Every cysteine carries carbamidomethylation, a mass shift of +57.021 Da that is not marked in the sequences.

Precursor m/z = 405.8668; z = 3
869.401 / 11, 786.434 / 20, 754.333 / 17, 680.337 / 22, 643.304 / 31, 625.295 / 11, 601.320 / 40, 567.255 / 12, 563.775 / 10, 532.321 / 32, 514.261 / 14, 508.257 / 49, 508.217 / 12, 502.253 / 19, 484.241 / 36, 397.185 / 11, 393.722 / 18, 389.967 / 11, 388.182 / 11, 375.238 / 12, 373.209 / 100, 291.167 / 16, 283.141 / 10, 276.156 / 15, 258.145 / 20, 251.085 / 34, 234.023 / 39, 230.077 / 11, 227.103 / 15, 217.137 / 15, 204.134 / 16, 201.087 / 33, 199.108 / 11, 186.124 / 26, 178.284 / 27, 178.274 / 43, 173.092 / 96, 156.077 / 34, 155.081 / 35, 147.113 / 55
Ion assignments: 147.113 -> y1, 173.092 -> a2, 186.124 -> internal GK, 199.108 -> internal EP-CO, 201.087 -> b2, 227.103 -> internal EP, 230.077 -> internal GGD, 258.145 -> y2-H2O, 276.156 -> y2, 373.209 -> y3, 393.722 -> y7 2+, 484.241 -> y4-H2O, 502.253 -> y4, 508.257 -> y10 2+, 563.775 -> y11-H2O 2+, 601.320 -> y5, 786.434 -> y7
Sequence: AEGGDGKVEPEK
Probability correct: 99%
Other possibilities: n/a
Modified residues: none
Chemical formula: C50H82N14O21
Precursor error: +0.6 ppm
Bond coverage: 7 of 11
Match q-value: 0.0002
Source protein: Probable E3 ubiquitin-protein ligase HECTD4 (HECTD4, Q9Y4D8)
Position in protein: 3026-3037
Residues whose order the peaks leave open: A1-E2, G3-D5, G6-K7

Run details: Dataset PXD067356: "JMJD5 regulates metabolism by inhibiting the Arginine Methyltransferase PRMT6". Species listed for the study: Homo sapiens and Mus musculus. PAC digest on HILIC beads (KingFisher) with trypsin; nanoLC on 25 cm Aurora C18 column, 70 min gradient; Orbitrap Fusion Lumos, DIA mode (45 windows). Sample conditions: genotype: JMJD5 wild type. Protease: trypsin. Run on Orbitrap Fusion Lumos, fragmented with HCD.